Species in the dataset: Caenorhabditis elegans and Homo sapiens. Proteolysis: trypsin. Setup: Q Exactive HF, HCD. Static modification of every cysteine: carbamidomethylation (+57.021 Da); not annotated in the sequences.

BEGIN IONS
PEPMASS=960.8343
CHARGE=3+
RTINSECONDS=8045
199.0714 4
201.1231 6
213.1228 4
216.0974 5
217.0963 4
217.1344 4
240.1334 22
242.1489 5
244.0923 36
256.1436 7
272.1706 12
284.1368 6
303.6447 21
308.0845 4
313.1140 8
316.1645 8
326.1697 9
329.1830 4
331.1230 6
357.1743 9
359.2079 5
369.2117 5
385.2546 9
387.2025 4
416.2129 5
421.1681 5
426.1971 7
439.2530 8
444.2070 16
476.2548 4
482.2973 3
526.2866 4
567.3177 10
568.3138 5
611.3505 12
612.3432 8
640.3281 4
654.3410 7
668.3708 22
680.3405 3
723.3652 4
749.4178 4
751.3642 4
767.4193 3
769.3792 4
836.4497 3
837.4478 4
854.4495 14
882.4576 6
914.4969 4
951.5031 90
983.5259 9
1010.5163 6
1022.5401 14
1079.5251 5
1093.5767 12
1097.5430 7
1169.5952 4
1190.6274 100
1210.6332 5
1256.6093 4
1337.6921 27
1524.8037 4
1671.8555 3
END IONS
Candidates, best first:
#1 DGALSPVELQSLFSVFPAAPWGPELPR (prob. 0.99)
Mods: none
Calculated mass: 2879.4858 Da
Precursor error: -1.6 ppm
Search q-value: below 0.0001
Protein match: Mitochondrial Rho GTPase 2 (RHOT2, Q8IXI1)
Protein positions: 321-347
Stretches of unproven order: D1-A3, P6-V7, E8-L9, F13-V15, P23-E24, P26-R27
Assignments: 1190.6274 -> y11; 951.5031 -> y8; 244.0923 -> b3; 1337.6921 -> y12; 668.3708 -> y6; 240.1334 -> internal PAA; 444.2070 -> b5; 854.4495 -> y7; 1022.5401 -> y9; 611.3505 -> y5; 1093.5767 -> y10; 272.1706 -> y2; 357.1743 -> b4; 326.1697 -> internal PVE; 385.2546 -> y3; 439.2530 -> internal PVEL; 316.1645 -> internal FPA; 426.1971 -> b5-H2O; 1097.5430 -> b11; 654.3410 -> internal PVELQS; 256.1436 -> internal PW-CO; 201.1231 -> internal LS; 1010.5163 -> b10; 284.1368 -> internal PW; 882.4576 -> b9; 216.0974 -> a3; 1079.5251 -> b11-H2O; 416.2129 -> a5; 242.1489 -> internal LQ; 369.2117 -> internal ALSP; 1210.6332 -> b12; 476.2548 -> y8(2+); 329.1830 -> a4; 387.2025 -> internal FPAA; 640.3281 -> b7; 751.3642 -> b8-H2O; 680.3405 -> internal PWGPEL